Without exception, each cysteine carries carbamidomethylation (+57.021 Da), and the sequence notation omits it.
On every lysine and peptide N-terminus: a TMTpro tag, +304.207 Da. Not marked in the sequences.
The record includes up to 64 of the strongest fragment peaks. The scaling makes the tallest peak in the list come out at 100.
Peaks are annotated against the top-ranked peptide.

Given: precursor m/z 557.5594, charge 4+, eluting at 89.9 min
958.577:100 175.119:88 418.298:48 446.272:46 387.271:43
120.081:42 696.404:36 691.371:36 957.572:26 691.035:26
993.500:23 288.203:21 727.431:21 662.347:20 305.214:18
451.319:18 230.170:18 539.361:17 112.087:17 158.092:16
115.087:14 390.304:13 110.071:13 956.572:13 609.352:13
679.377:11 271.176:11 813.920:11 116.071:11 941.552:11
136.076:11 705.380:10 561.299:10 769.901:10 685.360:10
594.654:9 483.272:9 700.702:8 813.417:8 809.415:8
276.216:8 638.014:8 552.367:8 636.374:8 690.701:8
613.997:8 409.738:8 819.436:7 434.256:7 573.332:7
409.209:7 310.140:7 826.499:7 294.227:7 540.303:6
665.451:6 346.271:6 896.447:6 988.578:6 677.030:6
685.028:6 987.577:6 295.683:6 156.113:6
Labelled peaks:
112.087: Imm-R-NH3
120.081: Imm-F
158.092: y1-NH3
175.119: y1
271.176: y2-NH3
288.203: y2
295.683: b2(2+)
305.214: whole tag
409.738: b4(2+)
434.256: b1
446.272: y4
483.272: b5(2+)
561.299: y5
573.332: b2-NH3
594.654: b12(3+)
609.352: b7-NH3(2+)
662.347: y6
705.380: y12(2+)
769.901: y13(2+)
809.415: y7
819.436: y14(2+)
896.447: y8
993.500: y9
Top hit: ERVEFLRPSFTDGTIR (prob. 99%)
Formula: C93[13C]7H160N26[15N]2O29
Calculated mass: 2226.2082 Da
Cleavages seen: 13 of 15
Protein's organism: Homo sapiens
Neutral mass: 2226.208 Da

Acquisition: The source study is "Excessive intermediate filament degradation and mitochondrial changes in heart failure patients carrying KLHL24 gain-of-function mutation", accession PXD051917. Species of origin: Homo sapiens. Cleaved with trypsin. The instrument was Orbitrap Exploris 480, and the fragmentation method was HCD.